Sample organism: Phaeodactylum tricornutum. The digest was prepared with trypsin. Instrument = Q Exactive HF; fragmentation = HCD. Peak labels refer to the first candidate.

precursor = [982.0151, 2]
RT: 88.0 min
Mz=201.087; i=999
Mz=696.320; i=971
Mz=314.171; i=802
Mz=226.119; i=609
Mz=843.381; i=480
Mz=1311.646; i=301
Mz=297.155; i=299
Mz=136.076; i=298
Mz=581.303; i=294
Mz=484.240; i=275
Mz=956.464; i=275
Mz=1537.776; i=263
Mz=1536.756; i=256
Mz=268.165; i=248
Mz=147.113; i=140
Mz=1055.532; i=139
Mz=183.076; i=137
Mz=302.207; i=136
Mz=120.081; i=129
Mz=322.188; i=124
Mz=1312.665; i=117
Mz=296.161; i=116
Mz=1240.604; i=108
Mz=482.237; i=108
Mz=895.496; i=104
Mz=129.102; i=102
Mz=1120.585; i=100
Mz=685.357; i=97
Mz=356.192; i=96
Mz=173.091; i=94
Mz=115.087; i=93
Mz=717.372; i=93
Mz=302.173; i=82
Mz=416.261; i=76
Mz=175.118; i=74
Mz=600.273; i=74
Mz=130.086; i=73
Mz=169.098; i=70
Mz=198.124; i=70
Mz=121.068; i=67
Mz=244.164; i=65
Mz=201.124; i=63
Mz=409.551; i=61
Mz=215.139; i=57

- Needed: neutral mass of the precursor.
  Using (m/z − 1.00728) × 2, the mass is 1962.016 Da.

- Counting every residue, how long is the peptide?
  18 residues long.

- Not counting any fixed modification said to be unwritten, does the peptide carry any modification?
  No, there is none to report.

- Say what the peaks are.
  * 147.113 = y1
* 484.240 = y4
* 696.320 = y6
* 843.381 = y7
* 956.464 = y8
* 1055.532 = y9
* 1240.604 = y11
* 1311.646 = y12
* 1536.756 = y14
* 201.087 = b2
* 314.171 = b3
* 129.102 = y1-H2O
* 130.086 = y1-NH3
* 183.076 = b2-H2O
* 296.161 = b3-H2O
* 173.091 = a2
* 198.124 = PQ-CO internal
* 226.119 = PQ internal
* 297.155 = PQA internal
* 356.192 = AGQV internal
* 581.303 = PQAGQV internal
* 120.081 = Imm-F
* 136.076 = Imm-Y

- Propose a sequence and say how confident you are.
  EAILPQAGQVLFPDSSYK [0.99]

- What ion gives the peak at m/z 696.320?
  You are looking at y6 at m/z 696.320, which corresponds to the last 6 residues (PDSSYK), charge 1+.

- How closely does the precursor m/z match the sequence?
  Taking 982.0122 as the calculated m/z, the error equals +3.0 ppm.

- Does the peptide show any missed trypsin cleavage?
  Count: 0.